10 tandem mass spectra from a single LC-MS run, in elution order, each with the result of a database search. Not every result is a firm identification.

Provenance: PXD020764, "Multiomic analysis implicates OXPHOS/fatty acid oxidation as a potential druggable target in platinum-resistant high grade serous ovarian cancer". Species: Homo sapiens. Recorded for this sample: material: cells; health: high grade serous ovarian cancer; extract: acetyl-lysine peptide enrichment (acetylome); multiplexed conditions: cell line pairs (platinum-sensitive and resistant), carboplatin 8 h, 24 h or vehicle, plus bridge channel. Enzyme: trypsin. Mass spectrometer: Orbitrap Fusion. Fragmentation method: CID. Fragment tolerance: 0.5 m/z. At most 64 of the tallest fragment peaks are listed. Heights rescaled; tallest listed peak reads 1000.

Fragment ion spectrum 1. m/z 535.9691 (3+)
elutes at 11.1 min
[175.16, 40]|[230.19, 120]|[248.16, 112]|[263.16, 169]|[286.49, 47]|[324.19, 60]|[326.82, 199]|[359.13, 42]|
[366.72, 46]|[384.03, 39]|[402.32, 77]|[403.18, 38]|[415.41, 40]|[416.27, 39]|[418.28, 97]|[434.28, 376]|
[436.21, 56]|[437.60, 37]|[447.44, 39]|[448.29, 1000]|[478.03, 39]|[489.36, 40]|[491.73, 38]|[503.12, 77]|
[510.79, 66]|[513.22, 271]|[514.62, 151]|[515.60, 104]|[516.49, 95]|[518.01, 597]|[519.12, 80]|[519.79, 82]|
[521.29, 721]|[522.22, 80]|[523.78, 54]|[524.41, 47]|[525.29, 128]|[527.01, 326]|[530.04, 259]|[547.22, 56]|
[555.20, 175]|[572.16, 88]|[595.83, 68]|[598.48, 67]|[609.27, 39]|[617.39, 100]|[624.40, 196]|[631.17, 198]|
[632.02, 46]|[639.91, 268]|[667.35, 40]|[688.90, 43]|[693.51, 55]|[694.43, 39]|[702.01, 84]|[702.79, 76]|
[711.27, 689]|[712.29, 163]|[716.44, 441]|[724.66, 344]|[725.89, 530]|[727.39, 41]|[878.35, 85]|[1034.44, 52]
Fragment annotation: 175.16 y1 | 513.22 y4 | 711.27 y6 | 1034.44 y9 | 518.01 y9^2 | 624.40 y11^2 | 359.13 b1 | 572.16 b3 | 448.29 b6^2 | 547.22 b8^2 | 631.17 b10^2 | 716.44 b11^2 | 555.20 b3-NH3 | 530.04 p-H2O^3 | 712.29 y6 iso1
Leading candidate: [TMT6plex]-EGRPPEPTPAK[Acetyl]R
Confidence: 0.99
Molecular formula: C67[13C]4H117N20[15N]O21 | Share of listed intensity explained: 43% | Backbone bonds with an ion: 6 of 11 | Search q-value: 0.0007

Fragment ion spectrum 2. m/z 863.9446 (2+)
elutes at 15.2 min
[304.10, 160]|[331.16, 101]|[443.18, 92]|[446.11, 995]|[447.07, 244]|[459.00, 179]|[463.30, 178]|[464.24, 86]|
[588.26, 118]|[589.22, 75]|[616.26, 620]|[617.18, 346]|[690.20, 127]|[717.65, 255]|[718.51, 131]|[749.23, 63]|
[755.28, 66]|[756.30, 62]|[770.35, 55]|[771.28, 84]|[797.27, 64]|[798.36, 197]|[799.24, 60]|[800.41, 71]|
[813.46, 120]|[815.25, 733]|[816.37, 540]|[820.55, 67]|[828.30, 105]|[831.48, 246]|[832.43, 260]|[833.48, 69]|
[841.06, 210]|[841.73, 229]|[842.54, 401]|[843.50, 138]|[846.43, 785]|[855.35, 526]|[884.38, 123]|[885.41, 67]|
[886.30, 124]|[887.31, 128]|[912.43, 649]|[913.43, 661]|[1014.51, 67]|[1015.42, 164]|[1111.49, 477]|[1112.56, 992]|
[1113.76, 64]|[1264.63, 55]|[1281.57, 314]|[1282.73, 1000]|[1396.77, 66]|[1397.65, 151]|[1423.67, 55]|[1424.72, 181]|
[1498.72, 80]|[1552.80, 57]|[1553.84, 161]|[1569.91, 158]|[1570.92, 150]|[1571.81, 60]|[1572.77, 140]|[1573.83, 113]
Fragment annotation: 304.10 y2 | 815.25 y7 | 886.30 y8 | 1014.51 y10 | 1111.49 y11 | 1281.57 y12 | 1396.77 y13 | 331.16 b1 | 446.11 b2 | 616.26 b3 | 770.35 b5 | 912.43 b7 | 1423.67 b12 | 1552.80 b13 | 797.27 y7-H2O | 798.36 y7-NH3 | 1264.63 y12-NH3 | 588.26 a3 | 813.46 a6 | 855.35 p-H2O^2 | 447.07 b2 iso1 | 799.24 y7-NH3 iso1
Leading candidate: [TMT6plex]-TDK[Acetyl]PGAAPPSTEER
Confidence: 0.99
Molecular formula: C70[13C]4H120N19[15N]O27 | Share of listed intensity explained: 39% | Backbone bonds with an ion: 9 of 13 | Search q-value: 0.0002

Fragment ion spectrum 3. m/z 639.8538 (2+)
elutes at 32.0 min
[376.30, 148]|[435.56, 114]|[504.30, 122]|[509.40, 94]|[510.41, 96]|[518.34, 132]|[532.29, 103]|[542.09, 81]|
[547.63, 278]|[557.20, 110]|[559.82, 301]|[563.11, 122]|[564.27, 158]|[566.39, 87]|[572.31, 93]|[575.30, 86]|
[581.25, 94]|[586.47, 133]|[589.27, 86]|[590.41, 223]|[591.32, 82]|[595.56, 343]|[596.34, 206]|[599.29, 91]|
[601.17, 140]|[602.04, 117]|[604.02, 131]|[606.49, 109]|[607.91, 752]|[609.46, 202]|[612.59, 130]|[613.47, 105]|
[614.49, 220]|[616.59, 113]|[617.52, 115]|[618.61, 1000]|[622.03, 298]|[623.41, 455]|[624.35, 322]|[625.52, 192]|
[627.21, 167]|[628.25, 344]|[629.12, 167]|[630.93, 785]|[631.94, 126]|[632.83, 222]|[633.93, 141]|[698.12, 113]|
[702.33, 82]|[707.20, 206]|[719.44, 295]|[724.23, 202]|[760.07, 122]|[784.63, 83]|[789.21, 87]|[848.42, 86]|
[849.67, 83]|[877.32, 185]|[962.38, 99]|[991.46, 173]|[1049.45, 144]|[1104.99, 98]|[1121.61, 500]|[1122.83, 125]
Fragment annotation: 572.31 y4 | 719.44 y5 | 848.42 y6 | 962.38 y7 | 707.20 b4 | 877.32 b5 | 991.46 b6 | 542.09 b3-H2O | 532.29 a3 | 630.93 p-H2O^2
Leading candidate: [TMT6plex]-SNEFK[Acetyl]NLR
Confidence: 0.95
Molecular formula: C53[13C]4H92N15[15N]O17 | Share of listed intensity explained: 17% | Backbone bonds with an ion: 6 of 7 | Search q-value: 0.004

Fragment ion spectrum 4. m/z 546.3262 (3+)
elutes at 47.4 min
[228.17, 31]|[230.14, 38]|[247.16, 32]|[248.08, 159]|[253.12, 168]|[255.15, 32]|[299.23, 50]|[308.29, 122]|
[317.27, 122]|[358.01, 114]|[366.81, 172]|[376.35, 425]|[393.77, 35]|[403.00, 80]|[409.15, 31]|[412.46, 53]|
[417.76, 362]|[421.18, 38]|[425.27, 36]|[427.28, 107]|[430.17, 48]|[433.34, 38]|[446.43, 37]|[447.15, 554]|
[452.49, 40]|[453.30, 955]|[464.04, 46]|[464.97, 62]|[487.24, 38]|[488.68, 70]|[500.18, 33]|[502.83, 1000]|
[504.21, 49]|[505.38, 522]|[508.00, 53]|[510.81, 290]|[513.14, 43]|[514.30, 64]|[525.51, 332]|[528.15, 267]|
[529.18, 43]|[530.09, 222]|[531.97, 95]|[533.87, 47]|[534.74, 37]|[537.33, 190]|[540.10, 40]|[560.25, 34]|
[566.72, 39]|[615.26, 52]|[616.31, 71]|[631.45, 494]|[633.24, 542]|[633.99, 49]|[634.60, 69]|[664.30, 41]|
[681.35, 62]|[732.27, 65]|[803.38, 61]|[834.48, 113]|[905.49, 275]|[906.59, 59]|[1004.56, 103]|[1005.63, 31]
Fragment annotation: 376.35 y1 | 505.38 y2 | 253.12 y2^2 | 633.24 y3 | 317.27 y3^2 | 366.81 y4^2 | 803.38 y5 | 430.17 b2 | 664.30 b4 | 834.48 b5 | 417.76 b5^2 | 905.49 b6 | 453.30 b6^2 | 1004.56 b7 | 502.83 b7^2 | 631.45 b9^2 | 616.31 y3-NH3 | 906.59 b6 iso1 | 1005.63 b7 iso1
Leading candidate: [TMT6plex]-VTAYK[Acetyl]AVQEK[TMT6plex]
Confidence: 0.99
Molecular formula: C69[13C]8H127N15[15N]2O21 | Share of listed intensity explained: 58% | Backbone bonds with an ion: 7 of 9 | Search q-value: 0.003

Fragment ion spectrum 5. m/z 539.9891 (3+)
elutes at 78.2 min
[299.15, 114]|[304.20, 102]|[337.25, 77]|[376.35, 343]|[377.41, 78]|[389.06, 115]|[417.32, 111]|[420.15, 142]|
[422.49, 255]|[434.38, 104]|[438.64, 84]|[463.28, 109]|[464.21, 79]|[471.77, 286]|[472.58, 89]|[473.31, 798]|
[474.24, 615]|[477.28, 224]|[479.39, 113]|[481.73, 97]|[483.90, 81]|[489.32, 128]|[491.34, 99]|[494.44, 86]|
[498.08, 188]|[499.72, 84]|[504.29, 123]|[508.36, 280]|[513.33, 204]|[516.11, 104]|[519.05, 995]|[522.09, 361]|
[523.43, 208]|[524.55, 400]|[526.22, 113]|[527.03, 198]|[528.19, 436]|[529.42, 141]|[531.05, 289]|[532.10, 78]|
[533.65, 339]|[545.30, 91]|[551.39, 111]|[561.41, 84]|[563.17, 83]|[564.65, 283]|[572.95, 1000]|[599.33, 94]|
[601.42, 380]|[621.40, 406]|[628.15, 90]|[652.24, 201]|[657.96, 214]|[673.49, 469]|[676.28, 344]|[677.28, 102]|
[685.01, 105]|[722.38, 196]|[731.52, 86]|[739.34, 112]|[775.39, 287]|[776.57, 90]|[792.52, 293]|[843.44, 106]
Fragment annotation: 304.20 y2 | 417.32 y3 | 673.49 y6 | 337.25 y6^2 | 843.44 y7 | 422.49 y7^2 | 471.77 y8^2 | 563.17 b3 | 676.28 b4 | 775.39 b5 | 473.31 b6^2 | 572.95 b8^2 | 601.42 b9^2 | 657.96 b10^2 | 722.38 b11^2 | 545.30 y5 or b3-H2O | 677.28 b4 iso1 | 776.57 b5 iso1
Leading candidate: [TMT6plex]-YIGIVK[Acetyl]QAGLER
Confidence: 0.99
Molecular formula: C71[13C]4H125N18[15N]O20 | Share of listed intensity explained: 35% | Backbone bonds with an ion: 8 of 11 | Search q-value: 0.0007

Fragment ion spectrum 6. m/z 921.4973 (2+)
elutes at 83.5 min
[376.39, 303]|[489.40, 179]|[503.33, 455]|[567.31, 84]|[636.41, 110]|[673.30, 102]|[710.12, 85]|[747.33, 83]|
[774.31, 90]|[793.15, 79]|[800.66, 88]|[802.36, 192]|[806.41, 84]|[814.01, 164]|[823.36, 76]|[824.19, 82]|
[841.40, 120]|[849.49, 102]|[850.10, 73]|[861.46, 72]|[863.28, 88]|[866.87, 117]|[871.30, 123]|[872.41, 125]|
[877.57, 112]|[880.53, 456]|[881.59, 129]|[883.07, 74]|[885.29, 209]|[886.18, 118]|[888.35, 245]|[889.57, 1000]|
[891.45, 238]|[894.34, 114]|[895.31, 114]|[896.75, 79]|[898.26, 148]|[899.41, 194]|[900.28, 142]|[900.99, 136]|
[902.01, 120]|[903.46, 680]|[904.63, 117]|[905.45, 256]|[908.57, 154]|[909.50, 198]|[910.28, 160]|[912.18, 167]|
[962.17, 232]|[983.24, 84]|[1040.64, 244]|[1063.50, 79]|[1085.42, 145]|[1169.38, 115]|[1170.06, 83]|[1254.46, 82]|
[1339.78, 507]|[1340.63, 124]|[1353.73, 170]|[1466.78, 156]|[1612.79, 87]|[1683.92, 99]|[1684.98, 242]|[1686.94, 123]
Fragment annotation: 376.39 y1 | 489.40 y2 | 636.41 y3 | 880.53 y5 | 1040.64 y6 | 1339.78 y8 | 503.33 b3 | 673.30 b4 | 802.36 b5 | 1353.73 b9 | 1466.78 b10 | 881.59 y5 iso1 | 1340.63 y8 iso1
Leading candidate: [TMT6plex]-TGDK[Acetyl]EC[Carbamidomethyl]PFFIK[TMT6plex]
Confidence: 0.99
Molecular formula: C79[13C]8H134N16[15N]2O23S | Share of listed intensity explained: 28% | Backbone bonds with an ion: 7 of 10 | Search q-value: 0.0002

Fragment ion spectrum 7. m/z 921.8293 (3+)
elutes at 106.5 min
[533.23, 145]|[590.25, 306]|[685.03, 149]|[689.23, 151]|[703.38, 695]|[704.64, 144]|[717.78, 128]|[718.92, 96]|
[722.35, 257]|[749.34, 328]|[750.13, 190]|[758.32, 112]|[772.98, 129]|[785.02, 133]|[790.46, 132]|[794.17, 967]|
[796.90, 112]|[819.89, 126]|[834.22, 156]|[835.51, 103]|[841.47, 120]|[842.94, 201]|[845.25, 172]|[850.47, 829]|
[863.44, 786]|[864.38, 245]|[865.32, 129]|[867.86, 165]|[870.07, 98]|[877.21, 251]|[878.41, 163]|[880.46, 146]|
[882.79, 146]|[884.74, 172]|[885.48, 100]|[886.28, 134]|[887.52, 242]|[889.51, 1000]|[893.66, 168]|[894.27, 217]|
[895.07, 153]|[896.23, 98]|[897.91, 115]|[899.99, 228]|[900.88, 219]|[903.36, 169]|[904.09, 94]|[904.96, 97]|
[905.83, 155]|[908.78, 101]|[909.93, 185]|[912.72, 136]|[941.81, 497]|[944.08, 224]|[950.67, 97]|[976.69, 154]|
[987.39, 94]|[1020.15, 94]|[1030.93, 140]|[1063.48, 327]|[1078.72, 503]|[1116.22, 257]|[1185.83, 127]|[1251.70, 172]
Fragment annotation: 533.23 y5 | 590.25 y6 | 790.46 y8 | 889.51 b6 | 722.35 b11^2 | 772.98 b12^2 | 887.52 b15^2 | 944.08 b16^2 | 987.39 b17^2 | 1116.22 b20^2 | 1251.70 b23^2 | 1078.72 b19-H2O^2 | 689.23 b4 or y7
Leading candidate: [TMT6plex]-TQETLSQAGQK[Acetyl]TSAALSTVGSAISR
Confidence: 0.90
Molecular formula: C112[13C]4H200N33[15N]O43 | Share of listed intensity explained: 25% | Backbone bonds with an ion: 9 of 24 | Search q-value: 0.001

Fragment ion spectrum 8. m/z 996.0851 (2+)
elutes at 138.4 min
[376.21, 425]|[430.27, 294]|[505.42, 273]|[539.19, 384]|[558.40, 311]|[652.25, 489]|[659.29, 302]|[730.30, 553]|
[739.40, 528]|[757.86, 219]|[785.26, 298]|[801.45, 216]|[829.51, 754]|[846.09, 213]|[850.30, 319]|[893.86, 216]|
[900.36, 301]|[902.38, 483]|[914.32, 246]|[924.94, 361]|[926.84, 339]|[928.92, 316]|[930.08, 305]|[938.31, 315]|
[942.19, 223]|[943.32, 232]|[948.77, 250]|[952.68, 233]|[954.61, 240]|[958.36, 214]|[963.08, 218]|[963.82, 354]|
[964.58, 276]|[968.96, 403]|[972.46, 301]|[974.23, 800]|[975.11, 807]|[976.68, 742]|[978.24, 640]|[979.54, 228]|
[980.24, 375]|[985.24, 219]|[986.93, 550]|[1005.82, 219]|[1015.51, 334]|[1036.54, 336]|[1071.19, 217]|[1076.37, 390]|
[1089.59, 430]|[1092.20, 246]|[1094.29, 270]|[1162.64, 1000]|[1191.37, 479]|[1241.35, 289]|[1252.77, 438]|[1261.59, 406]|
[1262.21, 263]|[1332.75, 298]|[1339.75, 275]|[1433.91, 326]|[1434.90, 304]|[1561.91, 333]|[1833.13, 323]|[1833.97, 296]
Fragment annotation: 376.21 y1 | 539.19 y2 | 652.25 y3 | 739.40 y4 | 902.38 y5 | 1015.51 y6 | 1162.64 y7 | 1261.59 y8 | 1332.75 y9 | 1433.91 y10 | 1561.91 y11 | 430.27 b2 | 558.40 b3 | 659.29 b4 | 730.30 b5 | 829.51 b6 | 976.68 b7 | 1089.59 b8 | 1252.77 b9 | 1339.75 b10 | 958.36 b7-H2O | 801.45 a6 | 986.93 p-H2O^2 | 1434.90 y10 iso1
Leading candidate: [TMT6plex]-TVQTAVFLYSLYK[TMT6plex]
Confidence: 0.99
Molecular formula: C90[13C]8H153N17[15N]2O24 | Share of listed intensity explained: 45% | Backbone bonds with an ion: 11 of 12 | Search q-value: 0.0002

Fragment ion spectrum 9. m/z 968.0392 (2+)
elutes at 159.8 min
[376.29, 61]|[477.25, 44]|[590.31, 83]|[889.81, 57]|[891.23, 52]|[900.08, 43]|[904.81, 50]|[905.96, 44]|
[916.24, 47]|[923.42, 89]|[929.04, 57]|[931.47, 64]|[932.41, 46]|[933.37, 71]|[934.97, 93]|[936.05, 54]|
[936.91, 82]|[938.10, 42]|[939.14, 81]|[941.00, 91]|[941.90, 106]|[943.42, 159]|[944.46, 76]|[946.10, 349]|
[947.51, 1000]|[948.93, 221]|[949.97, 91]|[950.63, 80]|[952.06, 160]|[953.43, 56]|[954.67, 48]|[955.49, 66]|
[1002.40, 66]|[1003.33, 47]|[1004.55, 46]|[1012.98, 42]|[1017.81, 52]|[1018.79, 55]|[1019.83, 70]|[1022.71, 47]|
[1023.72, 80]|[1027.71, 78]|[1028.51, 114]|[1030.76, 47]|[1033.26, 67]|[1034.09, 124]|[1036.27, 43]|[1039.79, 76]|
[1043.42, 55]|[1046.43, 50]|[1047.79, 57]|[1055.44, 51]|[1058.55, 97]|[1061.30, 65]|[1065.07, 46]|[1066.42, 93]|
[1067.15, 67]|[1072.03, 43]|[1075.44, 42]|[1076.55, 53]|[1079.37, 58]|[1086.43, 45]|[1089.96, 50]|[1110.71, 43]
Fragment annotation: none made
Leading candidate: unassigned

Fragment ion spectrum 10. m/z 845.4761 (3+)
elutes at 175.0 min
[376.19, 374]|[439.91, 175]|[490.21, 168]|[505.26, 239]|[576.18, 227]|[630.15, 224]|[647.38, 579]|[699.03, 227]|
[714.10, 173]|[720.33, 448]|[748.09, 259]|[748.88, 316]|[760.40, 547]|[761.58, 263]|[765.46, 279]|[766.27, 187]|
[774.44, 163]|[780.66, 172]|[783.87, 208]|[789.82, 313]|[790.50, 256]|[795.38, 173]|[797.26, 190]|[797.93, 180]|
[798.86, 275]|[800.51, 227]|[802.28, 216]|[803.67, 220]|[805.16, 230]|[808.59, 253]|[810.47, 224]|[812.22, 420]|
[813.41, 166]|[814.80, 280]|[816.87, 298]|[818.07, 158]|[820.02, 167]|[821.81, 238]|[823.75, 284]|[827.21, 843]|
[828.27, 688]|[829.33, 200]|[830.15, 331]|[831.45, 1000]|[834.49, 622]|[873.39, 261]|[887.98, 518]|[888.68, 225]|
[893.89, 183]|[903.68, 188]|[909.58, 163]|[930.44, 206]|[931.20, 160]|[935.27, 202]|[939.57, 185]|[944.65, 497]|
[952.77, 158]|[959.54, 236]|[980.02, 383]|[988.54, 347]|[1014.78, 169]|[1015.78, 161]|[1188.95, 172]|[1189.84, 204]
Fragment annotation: 376.19 y1 | 505.26 y2 | 576.18 y3 | 647.38 y4 | 760.40 y5 | 873.39 y6 | 988.54 y7 | 765.46 b5 | 831.45 b13^2 | 887.98 b14^2 | 944.65 b15^2 | 980.02 b16^2 | 761.58 y5 iso1
Leading candidate: [TMT6plex]-AVAFFLESIAMHDIIAAEK[TMT6plex]
Confidence: 0.99
Molecular formula: C112[13C]8H190N24[15N]2O31S | Share of listed intensity explained: 30% | Backbone bonds with an ion: 8 of 18 | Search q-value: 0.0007